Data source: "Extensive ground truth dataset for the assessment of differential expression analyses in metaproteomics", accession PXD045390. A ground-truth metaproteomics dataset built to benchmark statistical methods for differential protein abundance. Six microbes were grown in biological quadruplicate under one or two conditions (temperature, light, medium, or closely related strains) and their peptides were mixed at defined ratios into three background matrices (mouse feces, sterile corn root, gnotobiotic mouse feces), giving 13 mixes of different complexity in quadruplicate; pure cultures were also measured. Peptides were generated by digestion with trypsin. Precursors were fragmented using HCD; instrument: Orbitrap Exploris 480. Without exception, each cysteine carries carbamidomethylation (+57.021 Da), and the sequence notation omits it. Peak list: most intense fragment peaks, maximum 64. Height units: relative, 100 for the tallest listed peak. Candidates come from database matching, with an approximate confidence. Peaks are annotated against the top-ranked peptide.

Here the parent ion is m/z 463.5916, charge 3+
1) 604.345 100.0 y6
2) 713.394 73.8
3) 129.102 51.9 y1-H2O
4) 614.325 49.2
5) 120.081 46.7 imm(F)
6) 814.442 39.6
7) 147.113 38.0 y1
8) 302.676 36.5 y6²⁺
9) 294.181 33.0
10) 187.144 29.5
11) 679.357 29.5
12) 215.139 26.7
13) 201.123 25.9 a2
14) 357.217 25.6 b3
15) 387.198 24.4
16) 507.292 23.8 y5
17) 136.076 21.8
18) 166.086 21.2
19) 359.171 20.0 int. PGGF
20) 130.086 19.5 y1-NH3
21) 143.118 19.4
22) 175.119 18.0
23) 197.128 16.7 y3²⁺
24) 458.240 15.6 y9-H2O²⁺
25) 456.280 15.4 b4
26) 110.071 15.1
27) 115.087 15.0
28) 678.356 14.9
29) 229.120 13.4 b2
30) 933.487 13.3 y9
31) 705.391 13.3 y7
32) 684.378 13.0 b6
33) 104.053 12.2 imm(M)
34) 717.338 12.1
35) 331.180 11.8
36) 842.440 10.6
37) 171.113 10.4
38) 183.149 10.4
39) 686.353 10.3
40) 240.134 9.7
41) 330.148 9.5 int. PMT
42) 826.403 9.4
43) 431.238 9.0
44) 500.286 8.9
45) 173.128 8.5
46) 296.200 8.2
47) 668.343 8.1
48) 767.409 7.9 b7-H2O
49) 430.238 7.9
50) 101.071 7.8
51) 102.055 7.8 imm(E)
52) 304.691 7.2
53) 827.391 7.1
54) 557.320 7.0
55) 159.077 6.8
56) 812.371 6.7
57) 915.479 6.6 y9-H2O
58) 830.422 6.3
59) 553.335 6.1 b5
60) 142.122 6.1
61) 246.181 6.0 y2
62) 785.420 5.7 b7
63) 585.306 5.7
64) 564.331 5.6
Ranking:
- VEKVPMTPGGFVK: very high, 99%
Mods: none; Elemental formula: C64H105N15O17S; Theoretical neutral mass: 1387.7534 Da; Share of listed intensity explained: 47%; Bond coverage: 10 of 12; Measured neutral mass: 1387.753 Da; Order taken from the database: V1-E2